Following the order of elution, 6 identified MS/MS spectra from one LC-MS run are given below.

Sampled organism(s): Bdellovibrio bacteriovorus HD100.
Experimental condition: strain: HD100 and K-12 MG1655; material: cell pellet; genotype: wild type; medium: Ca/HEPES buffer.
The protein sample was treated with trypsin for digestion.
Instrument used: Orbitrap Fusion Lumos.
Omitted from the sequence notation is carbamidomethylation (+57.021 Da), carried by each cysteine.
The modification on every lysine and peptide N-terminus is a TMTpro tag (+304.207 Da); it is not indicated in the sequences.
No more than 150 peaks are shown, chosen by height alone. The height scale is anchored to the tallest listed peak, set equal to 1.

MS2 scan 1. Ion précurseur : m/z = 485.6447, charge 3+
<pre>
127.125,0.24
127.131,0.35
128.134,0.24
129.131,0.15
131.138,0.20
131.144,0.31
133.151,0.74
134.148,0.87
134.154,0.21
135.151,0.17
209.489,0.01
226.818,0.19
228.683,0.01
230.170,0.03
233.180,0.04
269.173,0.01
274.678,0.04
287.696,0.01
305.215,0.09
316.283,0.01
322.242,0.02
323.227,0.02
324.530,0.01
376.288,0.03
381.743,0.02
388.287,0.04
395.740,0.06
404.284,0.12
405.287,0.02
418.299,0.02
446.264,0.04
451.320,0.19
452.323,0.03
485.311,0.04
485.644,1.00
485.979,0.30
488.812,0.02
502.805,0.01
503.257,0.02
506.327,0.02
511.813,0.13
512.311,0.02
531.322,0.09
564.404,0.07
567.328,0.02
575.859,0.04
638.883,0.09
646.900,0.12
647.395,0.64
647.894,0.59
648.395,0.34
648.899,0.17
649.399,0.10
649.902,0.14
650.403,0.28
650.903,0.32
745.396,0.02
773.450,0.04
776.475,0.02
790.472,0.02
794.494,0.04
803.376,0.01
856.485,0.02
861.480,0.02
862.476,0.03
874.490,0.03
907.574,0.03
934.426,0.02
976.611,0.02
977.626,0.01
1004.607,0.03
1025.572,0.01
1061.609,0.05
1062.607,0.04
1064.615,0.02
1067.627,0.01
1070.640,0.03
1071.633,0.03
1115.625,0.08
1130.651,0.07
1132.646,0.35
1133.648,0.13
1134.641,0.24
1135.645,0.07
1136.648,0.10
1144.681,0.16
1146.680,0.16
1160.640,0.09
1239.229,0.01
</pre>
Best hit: SRIETLK
Match confidence: very likely
Chemical formula: C52[13C]14H117N13[15N]4O18
Species: Bdellovibrio bacteriovorus
Fragment ions:
451.320: y1+
564.404: y2+
794.494: y4+
907.574: y5+
274.678: b2++
790.472: b4+
395.740: b4++
446.264: b5++
1004.607: b6+
502.805: b6++
776.475: y4-H2O+
531.322: b2-NH3+
773.450: b4-NH3+
874.490: b5-NH3+
976.611: a6+
485.644: parent+++
305.215: cleaved tag
127.125: tag reporter
127.131: tag reporter
128.134: tag reporter
129.131: tag reporter
131.138: tag reporter
131.144: tag reporter
133.151: tag reporter
134.148: tag reporter
134.154: tag reporter
135.151: tag reporter
452.323: y1+ iso1
485.979: parent+++ iso1

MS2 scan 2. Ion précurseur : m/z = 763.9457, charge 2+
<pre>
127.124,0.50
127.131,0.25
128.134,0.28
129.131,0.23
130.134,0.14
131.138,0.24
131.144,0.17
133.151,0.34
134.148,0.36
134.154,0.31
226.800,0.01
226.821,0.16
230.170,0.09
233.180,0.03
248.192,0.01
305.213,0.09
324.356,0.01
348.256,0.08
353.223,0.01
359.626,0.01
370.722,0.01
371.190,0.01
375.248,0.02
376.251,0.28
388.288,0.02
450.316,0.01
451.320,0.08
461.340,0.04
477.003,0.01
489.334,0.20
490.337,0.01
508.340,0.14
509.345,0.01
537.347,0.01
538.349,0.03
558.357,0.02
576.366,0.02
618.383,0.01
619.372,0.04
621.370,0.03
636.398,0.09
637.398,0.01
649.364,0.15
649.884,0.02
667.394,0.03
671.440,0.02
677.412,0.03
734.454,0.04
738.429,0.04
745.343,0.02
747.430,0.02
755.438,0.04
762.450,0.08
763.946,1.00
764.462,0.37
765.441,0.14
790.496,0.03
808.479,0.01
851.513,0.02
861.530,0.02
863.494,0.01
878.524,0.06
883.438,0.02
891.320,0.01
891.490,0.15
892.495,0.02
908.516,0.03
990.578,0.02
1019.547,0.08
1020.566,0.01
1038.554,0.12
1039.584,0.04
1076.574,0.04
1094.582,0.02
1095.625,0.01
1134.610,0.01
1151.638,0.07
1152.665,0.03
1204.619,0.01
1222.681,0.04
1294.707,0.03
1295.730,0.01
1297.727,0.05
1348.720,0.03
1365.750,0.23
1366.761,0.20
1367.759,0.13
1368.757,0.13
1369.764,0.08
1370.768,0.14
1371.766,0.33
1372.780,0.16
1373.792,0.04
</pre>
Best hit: AICIEQGK
Match confidence: near certain
Chemical formula: C54[13C]14H117N13[15N]4O19S
Species: Bdellovibrio bacteriovorus
Fragment ions:
451.320: y1+
508.340: y2+
636.398: y3+
878.524: y5+
1038.554: y6+
1151.638: y7+
376.251: b1+
489.334: b2+
649.364: b3+
891.490: b5+
1019.547: b6+
1076.574: b7+
619.372: y3-NH3+
747.430: y4-H2O+
1134.610: y7-NH3+
348.256: a1+
461.340: a2+
621.370: a3+
863.494: a5+
755.438: parent-NH3++
763.946: parent++
371.190: internal IEQ
305.213: cleaved tag
127.124: tag reporter
127.131: tag reporter
128.134: tag reporter
129.131: tag reporter
130.134: tag reporter
131.138: tag reporter
131.144: tag reporter
133.151: tag reporter
134.148: tag reporter
134.154: tag reporter
490.337: b2+ iso1
509.345: y2+ iso1
637.398: y3+ iso1
892.495: b5+ iso1
Probable co-eluting peptide: AISTIAESK [z=2] - y2+ 538.349, b3+ 576.366, y3+ 667.394, b4+ 677.412, y4+ 738.429, b5+ 790.496, y5+ 851.513, b6+ 861.530, b7+ 990.578

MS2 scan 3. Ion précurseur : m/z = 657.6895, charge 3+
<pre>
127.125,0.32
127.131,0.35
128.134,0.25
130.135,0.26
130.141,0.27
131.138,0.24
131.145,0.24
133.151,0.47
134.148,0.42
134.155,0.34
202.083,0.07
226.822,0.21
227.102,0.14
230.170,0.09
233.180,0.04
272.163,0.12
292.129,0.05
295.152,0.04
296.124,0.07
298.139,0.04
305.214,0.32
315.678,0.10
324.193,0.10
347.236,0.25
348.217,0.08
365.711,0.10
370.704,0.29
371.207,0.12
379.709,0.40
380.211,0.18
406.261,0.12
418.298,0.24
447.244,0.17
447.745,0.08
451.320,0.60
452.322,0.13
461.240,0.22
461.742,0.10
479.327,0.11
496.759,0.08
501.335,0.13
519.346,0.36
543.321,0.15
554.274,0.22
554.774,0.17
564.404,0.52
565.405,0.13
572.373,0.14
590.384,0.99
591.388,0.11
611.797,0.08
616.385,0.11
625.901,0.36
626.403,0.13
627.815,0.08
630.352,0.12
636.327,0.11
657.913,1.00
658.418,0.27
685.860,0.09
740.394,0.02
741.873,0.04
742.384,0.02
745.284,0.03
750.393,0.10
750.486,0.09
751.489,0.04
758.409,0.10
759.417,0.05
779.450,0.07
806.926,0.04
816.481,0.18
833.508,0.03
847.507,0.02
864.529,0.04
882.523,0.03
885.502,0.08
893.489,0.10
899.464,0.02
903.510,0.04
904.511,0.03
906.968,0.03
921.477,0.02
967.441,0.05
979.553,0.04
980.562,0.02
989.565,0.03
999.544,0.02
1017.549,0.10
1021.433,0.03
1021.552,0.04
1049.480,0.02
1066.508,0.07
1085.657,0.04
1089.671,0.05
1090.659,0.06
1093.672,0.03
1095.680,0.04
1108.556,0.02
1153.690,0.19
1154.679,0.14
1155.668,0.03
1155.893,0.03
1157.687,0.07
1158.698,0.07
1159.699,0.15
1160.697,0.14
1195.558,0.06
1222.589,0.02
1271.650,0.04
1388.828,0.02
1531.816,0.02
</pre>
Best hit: THSQYADNWLK
Match confidence: near certain
Chemical formula: C77[13C]14H137N19[15N]4O25
Species: Bdellovibrio bacteriovorus
Fragment ions:
451.320: y1+
564.404: y2+
750.486: y3+
864.529: y4+
979.553: y5+
406.261: b1+
543.321: b2+
272.163: b2++
630.352: b3+
315.678: b3++
758.409: b4+
379.709: b4++
921.477: b5+
461.240: b5++
496.759: b6++
554.274: b7++
740.394: b4-H2O+
370.704: b4-H2O++
305.214: cleaved tag
127.125: tag reporter
127.131: tag reporter
128.134: tag reporter
130.135: tag reporter
130.141: tag reporter
131.138: tag reporter
131.145: tag reporter
133.151: tag reporter
134.148: tag reporter
134.155: tag reporter
371.207: b4-H2O++ iso1
380.211: b4++ iso1
452.322: y1+ iso1
461.742: b5++ iso1
554.774: b7++ iso1
565.405: y2+ iso1
751.489: y3+ iso1
759.417: b4+ iso1
980.562: y5+ iso1

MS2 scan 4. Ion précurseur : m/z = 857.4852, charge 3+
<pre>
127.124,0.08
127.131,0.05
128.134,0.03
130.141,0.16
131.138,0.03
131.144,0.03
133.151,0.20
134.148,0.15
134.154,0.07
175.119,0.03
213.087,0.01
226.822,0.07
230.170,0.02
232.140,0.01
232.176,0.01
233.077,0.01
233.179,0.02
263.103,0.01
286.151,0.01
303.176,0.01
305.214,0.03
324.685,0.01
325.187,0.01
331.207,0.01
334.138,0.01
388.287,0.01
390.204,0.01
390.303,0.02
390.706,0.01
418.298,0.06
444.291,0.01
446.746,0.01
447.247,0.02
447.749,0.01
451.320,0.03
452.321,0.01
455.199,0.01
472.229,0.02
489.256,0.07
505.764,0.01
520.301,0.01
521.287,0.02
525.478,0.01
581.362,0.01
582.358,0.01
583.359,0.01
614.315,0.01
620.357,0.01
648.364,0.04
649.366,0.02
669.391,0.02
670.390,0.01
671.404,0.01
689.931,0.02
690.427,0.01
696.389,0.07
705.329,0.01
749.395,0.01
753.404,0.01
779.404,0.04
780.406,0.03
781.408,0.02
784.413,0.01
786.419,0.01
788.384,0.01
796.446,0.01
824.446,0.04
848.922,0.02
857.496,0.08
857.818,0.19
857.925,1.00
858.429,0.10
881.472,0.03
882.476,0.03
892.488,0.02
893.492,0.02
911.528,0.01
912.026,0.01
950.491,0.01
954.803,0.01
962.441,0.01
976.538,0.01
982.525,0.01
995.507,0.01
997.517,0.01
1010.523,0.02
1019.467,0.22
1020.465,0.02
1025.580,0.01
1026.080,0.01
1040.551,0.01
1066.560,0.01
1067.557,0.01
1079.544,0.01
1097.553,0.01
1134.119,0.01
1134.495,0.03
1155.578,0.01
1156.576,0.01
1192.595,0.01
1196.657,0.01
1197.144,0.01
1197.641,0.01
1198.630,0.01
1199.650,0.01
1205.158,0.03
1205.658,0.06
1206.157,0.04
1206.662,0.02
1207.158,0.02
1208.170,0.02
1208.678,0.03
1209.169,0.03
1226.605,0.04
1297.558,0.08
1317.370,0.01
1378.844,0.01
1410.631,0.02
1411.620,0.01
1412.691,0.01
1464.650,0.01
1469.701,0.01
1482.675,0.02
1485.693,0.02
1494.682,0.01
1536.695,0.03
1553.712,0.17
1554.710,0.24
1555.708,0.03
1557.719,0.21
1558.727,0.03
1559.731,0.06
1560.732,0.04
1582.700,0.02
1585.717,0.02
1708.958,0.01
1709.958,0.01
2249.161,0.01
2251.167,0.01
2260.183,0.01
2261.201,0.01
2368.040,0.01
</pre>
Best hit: TDVELGGTDQKFNLLVGR
Match confidence: very likely
Chemical formula: C101[13C]14H190N26[15N]4O35
Species: Bdellovibrio bacteriovorus
Fragment ions:
175.119: y1+
232.140: y2+
331.207: y3+
444.291: y4+
1378.844: y9+
689.931: y9++
1708.958: y13+
911.528: y14++
1025.580: y16++
521.287: b2+
620.357: b3+
749.395: b4+
976.538: b7+
1192.595: b9+
305.214: cleaved tag
127.124: tag reporter
127.131: tag reporter
128.134: tag reporter
130.141: tag reporter
131.138: tag reporter
131.144: tag reporter
133.151: tag reporter
134.148: tag reporter
134.154: tag reporter
690.427: y9++ iso1
912.026: y14++ iso1
1026.080: y16++ iso1
1709.958: y13+ iso1
Probable co-eluting peptide: LYDGAWSEWGAR [z=2] - y3+ 303.176, y4+ 489.256, b2+ 581.362, b3+ 696.389, y6+ 705.329, b4+ 753.404, b5+ 824.446, y8+ 962.441, b6+ 1010.523, y9+ 1019.467, b7+ 1097.553, y10+ 1134.495, b8+ 1226.605, y11+ 1297.558, b10+ 1469.701

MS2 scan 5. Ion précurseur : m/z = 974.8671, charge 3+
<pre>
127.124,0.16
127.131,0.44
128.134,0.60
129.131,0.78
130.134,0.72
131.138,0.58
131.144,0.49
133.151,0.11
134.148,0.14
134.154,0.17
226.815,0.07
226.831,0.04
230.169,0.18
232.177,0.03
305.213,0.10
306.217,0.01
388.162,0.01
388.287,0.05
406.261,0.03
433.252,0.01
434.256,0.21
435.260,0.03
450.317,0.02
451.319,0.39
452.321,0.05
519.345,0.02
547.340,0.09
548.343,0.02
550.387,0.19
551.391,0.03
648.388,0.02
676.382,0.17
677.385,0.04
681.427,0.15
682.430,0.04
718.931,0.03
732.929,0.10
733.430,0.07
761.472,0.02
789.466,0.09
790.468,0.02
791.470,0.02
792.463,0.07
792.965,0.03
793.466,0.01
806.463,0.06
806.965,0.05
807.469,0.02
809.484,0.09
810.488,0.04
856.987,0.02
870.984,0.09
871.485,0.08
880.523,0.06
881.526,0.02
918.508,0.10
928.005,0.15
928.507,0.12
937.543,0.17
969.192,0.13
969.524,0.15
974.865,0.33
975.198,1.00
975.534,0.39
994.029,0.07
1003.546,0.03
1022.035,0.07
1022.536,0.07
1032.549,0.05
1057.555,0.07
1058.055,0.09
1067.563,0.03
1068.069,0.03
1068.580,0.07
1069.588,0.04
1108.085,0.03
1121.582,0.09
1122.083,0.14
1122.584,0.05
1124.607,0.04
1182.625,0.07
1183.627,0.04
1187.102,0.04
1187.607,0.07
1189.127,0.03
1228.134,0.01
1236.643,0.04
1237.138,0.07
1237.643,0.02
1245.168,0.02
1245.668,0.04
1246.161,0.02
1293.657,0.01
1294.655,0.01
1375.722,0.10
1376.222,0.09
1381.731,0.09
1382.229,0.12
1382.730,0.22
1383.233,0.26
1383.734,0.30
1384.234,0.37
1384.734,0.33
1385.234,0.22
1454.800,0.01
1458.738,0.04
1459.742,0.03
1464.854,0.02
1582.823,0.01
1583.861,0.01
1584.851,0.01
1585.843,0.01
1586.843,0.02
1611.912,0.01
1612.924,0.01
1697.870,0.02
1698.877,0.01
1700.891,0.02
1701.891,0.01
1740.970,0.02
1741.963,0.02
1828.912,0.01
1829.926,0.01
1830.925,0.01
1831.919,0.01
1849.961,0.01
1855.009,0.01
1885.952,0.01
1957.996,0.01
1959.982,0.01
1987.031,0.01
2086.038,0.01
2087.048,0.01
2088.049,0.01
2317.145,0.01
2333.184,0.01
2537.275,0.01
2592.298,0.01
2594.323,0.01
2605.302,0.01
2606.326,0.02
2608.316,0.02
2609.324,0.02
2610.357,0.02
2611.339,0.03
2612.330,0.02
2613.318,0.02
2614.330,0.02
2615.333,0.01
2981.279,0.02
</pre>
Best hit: EIELENKFENMGAQMVK
Match confidence: near certain
Chemical formula: C110[13C]21H215N25[15N]6O38S2
Species: Bdellovibrio bacteriovorus
Fragment ions:
451.319: y1+
550.387: y2+
681.427: y3+
809.484: y4+
880.523: y5+
937.543: y6+
1068.580: y7+
1182.625: y8+
1458.738: y10+
1067.563: y13++
1245.168: y16++
434.256: b1+
547.340: b2+
676.382: b3+
789.466: b4+
918.508: b5+
1032.549: b6+
1464.854: b7+
732.929: b7++
1611.912: b8+
806.463: b8++
1740.970: b9+
870.984: b9++
1855.009: b10+
928.005: b10++
1022.035: b12++
1057.555: b13++
1121.582: b14++
1187.102: b15++
1236.643: b16++
791.470: y4-H2O+
792.463: y4-NH3+
1293.657: y9-H2O+
1228.134: b16-NH3++
406.261: a1+
519.345: a2+
648.388: a3+
761.472: a4+
969.192: parent-NH3+++
974.865: parent+++
388.162: internal MGAQ
305.213: cleaved tag
127.124: tag reporter
127.131: tag reporter
128.134: tag reporter
129.131: tag reporter
130.134: tag reporter
131.138: tag reporter
131.144: tag reporter
133.151: tag reporter
134.148: tag reporter
134.154: tag reporter
306.217: cleaved tag iso1
435.260: b1+ iso1
452.321: y1+ iso1
548.343: b2+ iso1
551.391: y2+ iso1
677.385: b3+ iso1
682.430: y3+ iso1
733.430: b7++ iso1
790.468: b4+ iso1
793.466: y4-NH3+ iso1
806.965: b8++ iso1
807.469: b8++ iso2
810.488: y4+ iso1
871.485: b9++ iso1
881.526: y5+ iso1
928.507: b10++ iso1
969.524: parent-NH3+++ iso1
975.198: parent+++ iso1
975.534: parent+++ iso2
1022.536: b12++ iso1
1058.055: b13++ iso1
1068.069: y13++ iso1
1069.588: y7+ iso1
1122.083: b14++ iso1
1122.584: b14++ iso2
1183.627: y8+ iso1
1187.607: b15++ iso1
1237.138: b16++ iso1
1237.643: b16++ iso2
1245.668: y16++ iso1
1246.161: y16++ iso2
1294.655: y9-H2O+ iso1
1459.742: y10+ iso1
1612.924: b8+ iso1
1741.963: b9+ iso1

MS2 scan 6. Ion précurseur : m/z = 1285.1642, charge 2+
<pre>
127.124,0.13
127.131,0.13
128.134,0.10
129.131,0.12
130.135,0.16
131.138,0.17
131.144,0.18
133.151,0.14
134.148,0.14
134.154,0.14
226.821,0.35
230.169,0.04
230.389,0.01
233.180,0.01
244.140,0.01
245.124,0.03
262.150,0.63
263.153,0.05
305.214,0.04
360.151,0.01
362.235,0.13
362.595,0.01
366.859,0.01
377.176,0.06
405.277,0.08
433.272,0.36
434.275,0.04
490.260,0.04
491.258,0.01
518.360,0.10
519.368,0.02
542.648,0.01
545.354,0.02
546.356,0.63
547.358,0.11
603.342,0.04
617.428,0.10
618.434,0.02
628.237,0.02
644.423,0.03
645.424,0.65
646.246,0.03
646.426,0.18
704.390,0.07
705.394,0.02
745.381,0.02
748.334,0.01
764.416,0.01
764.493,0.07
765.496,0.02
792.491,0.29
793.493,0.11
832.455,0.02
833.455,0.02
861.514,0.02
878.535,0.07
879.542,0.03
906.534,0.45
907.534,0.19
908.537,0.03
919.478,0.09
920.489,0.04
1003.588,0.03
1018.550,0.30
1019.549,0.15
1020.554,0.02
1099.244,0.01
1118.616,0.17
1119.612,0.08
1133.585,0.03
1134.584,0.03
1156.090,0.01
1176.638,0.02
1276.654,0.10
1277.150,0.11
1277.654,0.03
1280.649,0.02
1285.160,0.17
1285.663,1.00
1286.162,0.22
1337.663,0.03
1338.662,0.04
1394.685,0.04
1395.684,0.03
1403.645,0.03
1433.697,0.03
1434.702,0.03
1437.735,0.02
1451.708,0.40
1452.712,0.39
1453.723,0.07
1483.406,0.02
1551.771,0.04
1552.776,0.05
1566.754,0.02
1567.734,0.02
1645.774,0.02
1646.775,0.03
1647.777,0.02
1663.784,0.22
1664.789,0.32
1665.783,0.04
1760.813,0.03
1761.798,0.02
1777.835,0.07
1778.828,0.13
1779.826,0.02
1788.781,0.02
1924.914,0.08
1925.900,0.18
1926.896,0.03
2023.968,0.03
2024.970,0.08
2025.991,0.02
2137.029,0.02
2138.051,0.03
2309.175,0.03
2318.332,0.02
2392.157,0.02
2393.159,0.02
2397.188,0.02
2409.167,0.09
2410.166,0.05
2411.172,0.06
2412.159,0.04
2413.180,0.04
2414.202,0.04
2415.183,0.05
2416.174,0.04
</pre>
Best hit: GALVFNPDGGGFDVSQTLLDSR
Match confidence: near certain
Chemical formula: C107[13C]7H178N28[15N]2O37
Species: Bdellovibrio bacteriovorus
Fragment ions:
262.150: y2+
377.176: y3+
490.260: y4+
603.342: y5+
704.390: y6+
832.455: y7+
919.478: y8+
1018.550: y9+
1133.585: y10+
1280.649: y11+
1337.663: y12+
1394.685: y13+
1451.708: y14+
1663.784: y16+
1777.835: y17+
1924.914: y18+
2023.968: y19+
2137.029: y20+
362.235: b1+
433.272: b2+
546.356: b3+
645.424: b4+
792.491: b5+
906.534: b6+
1003.588: b7+
1118.616: b8+
1551.771: b13+
244.140: y2-H2O+
245.124: y2-NH3+
360.151: y3-NH3+
1433.697: y14-H2O+
1645.774: y16-H2O+
1646.775: y16-NH3+
1760.813: y17-NH3+
405.277: a2+
518.360: a3+
617.428: a4+
764.493: a5+
878.535: a6+
1276.654: parent-NH3++
1285.160: parent++
305.214: cleaved tag
127.124: tag reporter
127.131: tag reporter
128.134: tag reporter
129.131: tag reporter
130.135: tag reporter
131.138: tag reporter
131.144: tag reporter
133.151: tag reporter
134.148: tag reporter
134.154: tag reporter
263.153: y2+ iso1
434.275: b2+ iso1
519.368: a3+ iso1
547.358: b3+ iso1
618.434: a4+ iso1
646.426: b4+ iso1
705.394: y6+ iso1
765.496: a5+ iso1
793.493: b5+ iso1
833.455: y7+ iso1
879.542: a6+ iso1
907.534: b6+ iso1
908.537: b6+ iso2
920.489: y8+ iso1
1019.549: y9+ iso1
1020.554: y9+ iso2
1119.612: b8+ iso1
1134.584: y10+ iso1
1277.150: parent-NH3++ iso1
1277.654: parent-NH3++ iso2
1338.662: y12+ iso1
1395.684: y13+ iso1
1434.702: y14-H2O+ iso1
1452.712: y14+ iso1
1453.723: y14+ iso2
1552.776: b13+ iso1
1647.777: y16-NH3+ iso1
1664.789: y16+ iso1
1665.783: y16+ iso2
1778.828: y17+ iso1
1779.826: y17+ iso2